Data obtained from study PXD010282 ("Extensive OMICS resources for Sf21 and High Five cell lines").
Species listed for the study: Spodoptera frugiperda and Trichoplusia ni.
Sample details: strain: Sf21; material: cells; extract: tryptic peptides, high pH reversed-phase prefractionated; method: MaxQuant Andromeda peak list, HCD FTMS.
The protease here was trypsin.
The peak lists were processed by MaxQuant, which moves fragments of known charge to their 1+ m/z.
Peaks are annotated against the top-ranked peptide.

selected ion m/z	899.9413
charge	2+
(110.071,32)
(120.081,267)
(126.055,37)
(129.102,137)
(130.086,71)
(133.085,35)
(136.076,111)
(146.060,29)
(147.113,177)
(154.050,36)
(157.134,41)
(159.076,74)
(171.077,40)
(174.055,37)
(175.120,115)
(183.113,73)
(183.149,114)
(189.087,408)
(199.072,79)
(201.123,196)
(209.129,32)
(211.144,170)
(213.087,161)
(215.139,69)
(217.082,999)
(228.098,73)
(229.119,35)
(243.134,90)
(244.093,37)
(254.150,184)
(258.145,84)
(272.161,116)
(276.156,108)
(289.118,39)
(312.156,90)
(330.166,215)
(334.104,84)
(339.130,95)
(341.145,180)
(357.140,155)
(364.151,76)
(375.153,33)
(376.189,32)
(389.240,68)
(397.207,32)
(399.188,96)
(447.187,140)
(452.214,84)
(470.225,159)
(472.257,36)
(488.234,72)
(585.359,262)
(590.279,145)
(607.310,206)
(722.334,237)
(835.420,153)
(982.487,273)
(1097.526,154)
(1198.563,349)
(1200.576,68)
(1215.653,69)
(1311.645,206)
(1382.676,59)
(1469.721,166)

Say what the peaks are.
120.081: imm. F, 129.102: y1-H2O+, 130.086: y1-NH3+, 147.113: y1+, 159.076: int SA, 183.113: int IS-H2O, 189.087: a2+, 199.072: b2-H2O+, 201.123: int IS, 215.139: int LT, 217.082: b2+, 229.119: int LD, 243.134: int EI, 254.150: int ISA-H2O, 258.145: y2-H2O+, 272.161: int ISA, 276.156: y2+, 312.156: b3-H2O+, 330.166: b3+, 334.104: int DW(+31.99), 364.151: int TDF, 376.189: int DFL, 389.240: y3+, 399.188: b4-H2O+, 447.187: int LDW(+31.99), 470.225: b5-H2O+, 488.234: b5+, 590.279: y4-NH3+, 607.310: y4+, 722.334: y5+, 835.420: y6+, 982.487: y7+, 1097.526: y8+, 1198.563: y9+, 1311.645: y10+, 1382.676: y11+, 1469.721: y12+

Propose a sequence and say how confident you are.
SEISALTDFLDW(+31.99)LEK
Reliability: probable, 90%